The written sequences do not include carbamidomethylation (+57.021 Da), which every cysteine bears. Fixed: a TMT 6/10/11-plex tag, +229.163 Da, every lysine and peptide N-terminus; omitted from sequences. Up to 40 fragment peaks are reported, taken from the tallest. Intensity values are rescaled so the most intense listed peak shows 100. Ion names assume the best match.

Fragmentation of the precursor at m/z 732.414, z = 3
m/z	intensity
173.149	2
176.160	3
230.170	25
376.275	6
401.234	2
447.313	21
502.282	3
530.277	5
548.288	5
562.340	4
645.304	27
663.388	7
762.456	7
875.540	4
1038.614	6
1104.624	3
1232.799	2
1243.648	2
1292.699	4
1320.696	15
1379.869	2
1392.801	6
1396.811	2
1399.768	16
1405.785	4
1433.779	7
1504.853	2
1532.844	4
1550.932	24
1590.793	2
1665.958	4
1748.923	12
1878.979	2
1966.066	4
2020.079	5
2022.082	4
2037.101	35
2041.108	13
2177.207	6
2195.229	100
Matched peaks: 230.170: cleaved tag | 376.275: y1 | 401.234: b2 | 447.313: y2 | 502.282: a3 | 530.277: b3 | 562.340: y3 | 645.304: b4 | 663.388: y4 | 762.456: y5 | 875.540: y6 | 1232.799: y7 | 1292.699: a8 | 1320.696: b8 | 1379.869: y8 | 1405.785: a9 | 1433.779: b9 | 1504.853: a10 | 1532.844: b10 | 1550.932: y10 | 1665.958: y11 | 1748.923: b12 | 2195.229: precursor
Best match: GNEN[Deamidated]GNFKIVTDAK
Confidence: 0.99
Lower-ranked matches: none in contention
Mods: deamidation on N4 | Elemental formula: C88[13C]12H162N21[15N]3O30 | Explained intensity: 71% | Bond coverage: 11 of 13 | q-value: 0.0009 | From protein: Desmocollin-2 (DSC2, Q02487) | Taxon: Homo sapiens | Measured neutral mass: 2194.220 Da | Residues whose order the peaks leave open: G1-N2, G5-N6

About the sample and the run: Biological source: Homo sapiens. The sample: material: esophageal biopsy; multiplexed: Barrett's esophagus, paired adjacent normal and non-Barrett's control biopsies. Digest: trypsin. Acquisition was done on Q Exactive HF-X. Fragment peaks have been charge-reduced to 1+ wherever their charge could be determined.